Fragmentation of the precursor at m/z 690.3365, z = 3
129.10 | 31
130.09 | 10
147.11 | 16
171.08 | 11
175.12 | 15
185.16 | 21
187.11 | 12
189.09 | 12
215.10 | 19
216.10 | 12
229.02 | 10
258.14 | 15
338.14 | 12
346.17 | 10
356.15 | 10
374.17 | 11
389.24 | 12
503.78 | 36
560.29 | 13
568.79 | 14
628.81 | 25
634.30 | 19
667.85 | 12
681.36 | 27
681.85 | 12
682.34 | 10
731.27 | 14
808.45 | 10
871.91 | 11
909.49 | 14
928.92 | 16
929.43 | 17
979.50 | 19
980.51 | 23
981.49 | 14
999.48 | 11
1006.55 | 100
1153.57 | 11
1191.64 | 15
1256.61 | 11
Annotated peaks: 129.10 (y1-H2O), 130.09 (y1-NH3), 147.11 (y1), 185.16 (a2), 258.14 (y2-H2O), 628.81 (y11²⁺), 871.91 (y15²⁺), 928.92 (y16²⁺), 1256.61 (y11)
Proposed peptide: VLNEDELPSVRPEEEGEK [tentative, 60%]
Precursor neutral mass: 2067.988 Da
Apparently also in the isolation window: STGGAPTFNVTVTK (2+, m/z 690.36): 189.09 (b2), 374.17 (b5), 808.45 (y7), 1006.55 (y9), 1191.64 (y12)

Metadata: Origin (species): Homo sapiens. Conditions of this sample: material: frontal cortex; clinical group: Alzheimer's disease. The proteins were cleaved with trypsin. Spectra were recorded on Orbitrap Eclipse using HCD fragmentation.